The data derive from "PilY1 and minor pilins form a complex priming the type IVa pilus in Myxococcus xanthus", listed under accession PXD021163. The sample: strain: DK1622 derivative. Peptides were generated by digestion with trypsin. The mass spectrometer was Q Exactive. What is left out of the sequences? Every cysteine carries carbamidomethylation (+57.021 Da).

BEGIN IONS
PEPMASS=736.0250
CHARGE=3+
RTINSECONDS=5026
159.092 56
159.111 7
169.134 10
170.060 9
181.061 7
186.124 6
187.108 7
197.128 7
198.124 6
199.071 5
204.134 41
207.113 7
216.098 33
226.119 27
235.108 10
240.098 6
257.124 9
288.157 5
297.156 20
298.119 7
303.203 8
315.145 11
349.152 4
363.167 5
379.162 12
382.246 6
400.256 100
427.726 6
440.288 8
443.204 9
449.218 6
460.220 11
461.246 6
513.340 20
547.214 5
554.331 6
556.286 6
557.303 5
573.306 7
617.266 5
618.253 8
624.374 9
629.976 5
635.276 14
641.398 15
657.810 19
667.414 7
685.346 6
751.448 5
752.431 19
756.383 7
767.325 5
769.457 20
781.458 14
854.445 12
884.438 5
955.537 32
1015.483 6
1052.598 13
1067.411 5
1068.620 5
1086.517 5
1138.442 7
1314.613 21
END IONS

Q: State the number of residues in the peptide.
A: Length: 20 residues.

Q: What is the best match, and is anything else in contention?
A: SQYANAMEGDALWQQLPVGK, 0.99

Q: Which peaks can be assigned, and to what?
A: 159.092 = imm W; 169.134 = internal PV-CO; 186.124 = y2-H2O; 187.108 = y2-NH3; 197.128 = internal PV; 199.071 = b2-NH3; 204.134 = y2; 207.113 = internal YA-CO; 216.098 = b2; 235.108 = internal YA; 257.124 = internal QQ; 303.203 = y3; 315.145 = internal WQ; 349.152 = internal YAN; 363.167 = internal QYA; 379.162 = b3; 382.246 = y4-H2O; 400.256 = y4; 443.204 = internal WQQ; 513.340 = y5; 547.214 = b5-NH3; 556.286 = internal LWQQ; 617.266 = b6-H2O; 618.253 = b6-NH3; 624.374 = y6-NH3; 635.276 = b6; 641.398 = y6; 752.431 = y7-NH3; 769.457 = y7; 955.537 = y8; 1067.411 = b10; 1068.620 = y9; 1138.442 = b11
Apparently also in the isolation window: KPGASLINISAPQAYLPMAMQAHVCAAK [z=4] - 449.218 = y4; 554.331 = b6; 667.414 = b7; 685.346 = y6; 756.383 = y7; 781.458 = b8; 884.438 = y8; 1015.483 = y9; 1086.517 = y10; 1314.613 = y12